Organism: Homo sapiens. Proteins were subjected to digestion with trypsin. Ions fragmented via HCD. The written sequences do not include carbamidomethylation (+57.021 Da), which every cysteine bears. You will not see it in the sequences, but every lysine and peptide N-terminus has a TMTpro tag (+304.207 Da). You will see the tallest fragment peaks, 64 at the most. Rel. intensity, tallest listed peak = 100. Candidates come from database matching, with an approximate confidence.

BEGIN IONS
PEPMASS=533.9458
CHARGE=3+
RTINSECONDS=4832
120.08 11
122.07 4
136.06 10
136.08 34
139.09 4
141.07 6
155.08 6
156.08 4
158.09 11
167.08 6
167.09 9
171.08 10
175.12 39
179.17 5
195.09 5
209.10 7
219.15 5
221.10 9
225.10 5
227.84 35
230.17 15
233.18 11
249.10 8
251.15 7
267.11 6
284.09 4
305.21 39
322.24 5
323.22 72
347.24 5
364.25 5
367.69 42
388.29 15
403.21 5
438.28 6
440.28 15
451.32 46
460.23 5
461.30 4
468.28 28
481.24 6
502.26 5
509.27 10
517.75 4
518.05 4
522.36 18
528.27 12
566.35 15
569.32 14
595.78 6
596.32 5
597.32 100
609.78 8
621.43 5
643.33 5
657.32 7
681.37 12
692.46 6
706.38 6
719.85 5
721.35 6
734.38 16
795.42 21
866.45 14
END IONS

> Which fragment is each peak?
451.32: y1 +K | 566.35: y2 +D | 681.37: y3 +D | 795.42: y4 +N | 866.45: y5 +A | 502.26: y6²⁺ +H | 468.28: b1 +Y | 597.32: b2 +E | 734.38: b3 +H | 367.69: b3²⁺ | 403.21: b4²⁺ +A | 460.23: b5²⁺ +N | 517.75: b6²⁺ +D | 440.28: a1 | 569.32: a2 | 706.38: a3 | 528.27: prec-NH3³⁺ | 209.10: internal HA | 249.10: internal EH-H2O | 267.11: internal EH | 136.08: imm. Y | 305.21: whole tag

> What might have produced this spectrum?
- YEHANDDK (prob. 0.99)

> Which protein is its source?
Pyridoxal-dependent decarboxylase domain-containing protein 1 (PDXDC1, Q6P996), residues 525 to 532.

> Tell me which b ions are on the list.
b1, b2, b3, b4, b5 and b6.

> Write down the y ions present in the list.
y1, y2, y3, y4, y5 and y6.

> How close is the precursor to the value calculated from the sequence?
Expected m/z 533.9468; deviation -1.9 ppm.